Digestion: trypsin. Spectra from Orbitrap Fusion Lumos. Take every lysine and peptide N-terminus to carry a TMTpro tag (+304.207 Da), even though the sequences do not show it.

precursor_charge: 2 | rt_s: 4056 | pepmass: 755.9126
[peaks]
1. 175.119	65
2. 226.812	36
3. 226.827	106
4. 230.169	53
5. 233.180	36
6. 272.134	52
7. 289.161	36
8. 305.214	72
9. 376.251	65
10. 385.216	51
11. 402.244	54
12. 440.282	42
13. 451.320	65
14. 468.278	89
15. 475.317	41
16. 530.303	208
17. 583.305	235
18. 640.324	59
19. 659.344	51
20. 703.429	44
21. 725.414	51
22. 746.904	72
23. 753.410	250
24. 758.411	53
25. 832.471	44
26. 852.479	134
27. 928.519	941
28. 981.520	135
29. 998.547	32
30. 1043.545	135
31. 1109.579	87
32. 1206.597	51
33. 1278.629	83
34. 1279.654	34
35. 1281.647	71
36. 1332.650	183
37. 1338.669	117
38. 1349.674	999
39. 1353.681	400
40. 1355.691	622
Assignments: 175.119 is y1, 289.161 is y3, 402.244 is y4, 530.303 is y5, 659.344 is y6, 758.411 is y7, 928.519 is y9, 1043.545 is y10, 468.278 is b1, 583.305 is b2, 640.324 is b3, 753.410 is b4, 852.479 is b5, 981.520 is b6, 1109.579 is b7, 272.134 is y3-NH3, 385.216 is y4-NH3, 440.282 is a1, 725.414 is a4, 746.904 is precursor-H2O²⁺, 305.214 is whole tag
Sequence: YDGLVEQLGGR
Match confidence: almost certain, 99%
PTMs: only the fixed ones
Intensity explained: 48%
Precursor neutral mass: 1509.811 Da
Order not fixed by the main ion series: none